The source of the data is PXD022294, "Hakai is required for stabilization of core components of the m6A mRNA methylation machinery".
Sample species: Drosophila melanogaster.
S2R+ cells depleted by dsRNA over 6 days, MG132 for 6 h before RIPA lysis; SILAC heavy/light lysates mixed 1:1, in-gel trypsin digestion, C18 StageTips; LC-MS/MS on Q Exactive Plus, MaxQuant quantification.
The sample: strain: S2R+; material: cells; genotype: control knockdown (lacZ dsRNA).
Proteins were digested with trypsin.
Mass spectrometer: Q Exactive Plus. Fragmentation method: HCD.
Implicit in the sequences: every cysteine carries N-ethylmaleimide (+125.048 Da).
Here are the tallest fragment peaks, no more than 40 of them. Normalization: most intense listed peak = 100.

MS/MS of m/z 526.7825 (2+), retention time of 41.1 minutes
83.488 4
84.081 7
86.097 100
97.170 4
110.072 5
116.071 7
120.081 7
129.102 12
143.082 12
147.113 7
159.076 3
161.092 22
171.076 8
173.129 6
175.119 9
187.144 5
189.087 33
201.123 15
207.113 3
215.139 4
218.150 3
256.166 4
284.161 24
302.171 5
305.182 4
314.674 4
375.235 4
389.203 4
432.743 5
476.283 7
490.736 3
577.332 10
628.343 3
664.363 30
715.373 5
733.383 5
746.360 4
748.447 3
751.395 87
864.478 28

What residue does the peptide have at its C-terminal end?
Residue: arginine (R).

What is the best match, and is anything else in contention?
STISSTTTVR [confident]

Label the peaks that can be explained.
- 86.097: imm. L/I
- 161.092: a2
- 171.076: b2-H2O
- 173.129: int(IS-CO)
- 175.119: y1
- 187.144: int(TI-CO)
- 189.087: b2
- 201.123: int(IS)
- 215.139: int(TI)
- 284.161: b3-H2O
- 302.171: b3
- 375.235: y3
- 389.203: b4
- 432.743: y8(2+)
- 476.283: y4
- 577.332: y5
- 664.363: y6
- 733.383: y7-H2O
- 751.395: y7
- 864.478: y8

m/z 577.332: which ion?
m/z 577.332: y5, the last 5 residues (TTTVR), charge 1+.

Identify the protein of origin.
205 kDa microtubule-associated protein (Map205, P23226), residues 991 to 1000.

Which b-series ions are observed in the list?
b2, b3 and b4.

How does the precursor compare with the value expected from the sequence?
Using the theoretical m/z of 526.7828, one obtains an error of -0.5 ppm.